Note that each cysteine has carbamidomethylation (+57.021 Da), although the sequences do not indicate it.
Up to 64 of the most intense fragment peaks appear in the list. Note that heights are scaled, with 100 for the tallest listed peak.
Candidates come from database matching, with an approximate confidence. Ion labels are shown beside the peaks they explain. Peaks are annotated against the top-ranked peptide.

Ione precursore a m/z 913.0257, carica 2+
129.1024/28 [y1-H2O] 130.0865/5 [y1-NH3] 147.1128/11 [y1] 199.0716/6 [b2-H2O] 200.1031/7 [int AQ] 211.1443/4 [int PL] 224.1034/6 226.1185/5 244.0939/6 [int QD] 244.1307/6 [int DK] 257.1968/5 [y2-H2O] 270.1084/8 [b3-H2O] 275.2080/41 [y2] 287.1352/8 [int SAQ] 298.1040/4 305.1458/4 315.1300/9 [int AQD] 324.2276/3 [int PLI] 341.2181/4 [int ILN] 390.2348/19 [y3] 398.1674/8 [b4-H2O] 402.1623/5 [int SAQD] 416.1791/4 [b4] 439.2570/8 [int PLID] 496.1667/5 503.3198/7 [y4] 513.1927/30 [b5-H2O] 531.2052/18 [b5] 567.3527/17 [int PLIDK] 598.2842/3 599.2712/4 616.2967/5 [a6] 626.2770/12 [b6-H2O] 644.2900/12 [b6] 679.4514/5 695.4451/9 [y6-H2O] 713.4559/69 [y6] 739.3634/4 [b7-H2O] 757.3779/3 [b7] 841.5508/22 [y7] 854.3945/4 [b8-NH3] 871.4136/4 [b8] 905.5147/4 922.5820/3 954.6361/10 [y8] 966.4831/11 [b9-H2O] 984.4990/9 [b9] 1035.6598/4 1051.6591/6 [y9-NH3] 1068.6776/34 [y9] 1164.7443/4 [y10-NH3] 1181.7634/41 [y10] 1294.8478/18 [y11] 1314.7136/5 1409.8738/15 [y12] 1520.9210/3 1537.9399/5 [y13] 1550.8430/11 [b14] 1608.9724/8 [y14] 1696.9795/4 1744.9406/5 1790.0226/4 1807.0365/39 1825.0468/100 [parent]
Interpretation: ESAQDILNLKPLIDKK, 99%
Calculated mass: 1824.0357 Da; Precursor error: +0.6 ppm; Intensity explained: 87%; Cleavages seen: 13 of 15; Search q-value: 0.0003; From protein: Uncharacterized protein (BRADI_1g25430v3, A0A2K2DL14); Protein positions: 174-189; Taxon: Brachypodium distachyon; Observed mass: 1824.037 Da

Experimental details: The sample material stems from Brachypodium distachyon. The sample: material: leaf; health: healthy; extract: co-immunoprecipitation eluate, in-gel trypsin digest. enzyme=trypsin. Spectra were acquired on Q Exactive HF. These are deconvoluted peaks, so an ion of higher charge, the precursor included, can appear at its 1+ m/z.